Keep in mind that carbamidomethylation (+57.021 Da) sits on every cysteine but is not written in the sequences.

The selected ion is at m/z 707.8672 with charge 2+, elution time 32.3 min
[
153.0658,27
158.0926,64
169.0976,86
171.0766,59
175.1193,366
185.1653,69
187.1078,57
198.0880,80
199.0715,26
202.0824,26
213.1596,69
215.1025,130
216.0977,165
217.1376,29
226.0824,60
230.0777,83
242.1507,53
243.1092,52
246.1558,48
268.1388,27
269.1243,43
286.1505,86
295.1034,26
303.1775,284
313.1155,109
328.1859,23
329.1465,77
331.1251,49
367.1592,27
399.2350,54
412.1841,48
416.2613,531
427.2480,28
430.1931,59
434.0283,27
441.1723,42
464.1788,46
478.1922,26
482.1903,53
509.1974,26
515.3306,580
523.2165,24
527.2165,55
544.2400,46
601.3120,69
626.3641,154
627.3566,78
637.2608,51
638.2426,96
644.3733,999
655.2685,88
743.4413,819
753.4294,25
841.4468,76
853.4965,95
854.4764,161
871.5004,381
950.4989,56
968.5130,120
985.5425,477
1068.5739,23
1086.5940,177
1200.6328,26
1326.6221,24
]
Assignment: VDNTNQVEVLQR
Conf.: almost certain, 99%
Competing matches: none close
Modified residues: none | Monoisotopic mass: 1413.7212 Da | Explained intensity: 84% | Cleavages seen: 10 of 11 | Stretches of unproven order: V1-D2
Peak labels:
[
153.0658,27 "?"
158.0926,64 "y1-NH3"
169.0976,86 "?"
171.0766,59 "?"
175.1193,366 "y1"
185.1653,69 "int(VL-CO)"
187.1078,57 "a2"
198.0880,80 "int(NT-H2O)"
199.0715,26 "?"
202.0824,26 "int(DN-CO)"
213.1596,69 "int(VL)"
215.1025,130 "b2"
216.0977,165 "int(NT)"
217.1376,29 "?"
226.0824,60 "?"
230.0777,83 "int(DN)"
242.1507,53 "int(LQ)"
243.1092,52 "int(NQ)"
246.1558,48 "?"
268.1388,27 "?"
269.1243,43 "?"
286.1505,86 "y2-NH3"
295.1034,26 "?"
303.1775,284 "y2"
313.1155,109 "int(DNT-H2O)"
328.1859,23 "int(VEV)"
329.1465,77 "b3"
331.1251,49 "int(DNT)"
367.1592,27 "?"
399.2350,54 "y3-NH3"
412.1841,48 "b4-H2O"
416.2613,531 "y3"
427.2480,28 "y7-H2O^2+"
430.1931,59 "b4"
434.0283,27 "?"
441.1723,42 "?"
464.1788,46 "?"
478.1922,26 "?"
482.1903,53 "?"
509.1974,26 "?"
515.3306,580 "y4"
523.2165,24 "?"
527.2165,55 "?"
544.2400,46 "b5"
601.3120,69 "?"
626.3641,154 "y5-H2O"
627.3566,78 "?"
637.2608,51 "?"
638.2426,96 "?"
644.3733,999 "y5"
655.2685,88 "b6-NH3"
743.4413,819 "y6"
753.4294,25 "?"
841.4468,76 "?"
853.4965,95 "y7-H2O"
854.4764,161 "y7-NH3"
871.5004,381 "y7"
950.4989,56 "?"
968.5130,120 "y8-NH3"
985.5425,477 "y8"
1068.5739,23 "y9-H2O"
1086.5940,177 "y9"
1200.6328,26 "y10"
1326.6221,24 "?"
]

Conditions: The sample comes from Homo sapiens. Precursors were fragmented using HCD.